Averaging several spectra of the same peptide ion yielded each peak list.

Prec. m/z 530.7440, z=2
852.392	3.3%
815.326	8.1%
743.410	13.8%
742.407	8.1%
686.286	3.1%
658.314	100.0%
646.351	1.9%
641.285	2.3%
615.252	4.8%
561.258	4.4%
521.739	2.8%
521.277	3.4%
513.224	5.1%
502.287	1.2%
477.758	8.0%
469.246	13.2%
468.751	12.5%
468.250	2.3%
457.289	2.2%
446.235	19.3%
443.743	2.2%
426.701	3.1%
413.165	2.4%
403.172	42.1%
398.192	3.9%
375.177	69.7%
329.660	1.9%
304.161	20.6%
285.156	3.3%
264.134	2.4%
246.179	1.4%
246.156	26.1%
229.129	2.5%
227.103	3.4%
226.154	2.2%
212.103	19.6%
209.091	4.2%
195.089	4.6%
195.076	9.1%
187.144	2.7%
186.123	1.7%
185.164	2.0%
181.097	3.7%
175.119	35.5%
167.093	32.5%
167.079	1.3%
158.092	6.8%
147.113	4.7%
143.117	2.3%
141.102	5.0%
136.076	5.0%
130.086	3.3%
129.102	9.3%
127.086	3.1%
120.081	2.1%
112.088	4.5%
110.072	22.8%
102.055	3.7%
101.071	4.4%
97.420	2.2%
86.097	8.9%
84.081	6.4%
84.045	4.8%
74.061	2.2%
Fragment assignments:
| m/z | ion |
|---|---|
| 84.045 | a1 |
| 102.055 | imm E |
| 110.072 | imm H |
| 112.088 | imm R-NH3 |
| 158.092 | y1-NH3 |
| 167.093 | internal-GH-CO |
| 175.119 | y1 |
| 181.097 | a2 |
| 195.089 | internal-GH |
| 209.091 | b2 |
| 229.129 | y2-NH3 |
| 246.156 | y2 |
| 329.660 | y6(2+) |
| 375.177 | a4 |
| 398.192 | y7(2+) |
| 403.172 | b4 |
| 413.165 | internal-PDAE |
| 426.701 | y8(2+) |
| 446.235 | y4 |
| 521.739 | parent-H2O(2+) |
| 561.258 | y5 |
| 615.252 | b6 |
| 641.285 | y6-NH3 |
| 658.314 | y6 |
| 686.286 | b7 |
| 815.326 | b8 |
| 852.392 | y8 |
Top hit: E(-18.01)PGHPDAEAR
How sure: 99%
Modifications: cyclisation to pyroglutamate on E1 | Chemical formula: C44H65N15O16 | Intensity explained: 68% | Bonds covered: 8 of 9 | From protein: D-galactose/methyl-galactoside binding periplasmic protein MglB (mglB, P0AEE5) | Residues: 172-181 | Species: Escherichia coli | Residues whose order the peaks leave open: E1-P2

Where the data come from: The biological source of the sample is Escherichia coli. Precursors were fragmented using HCD.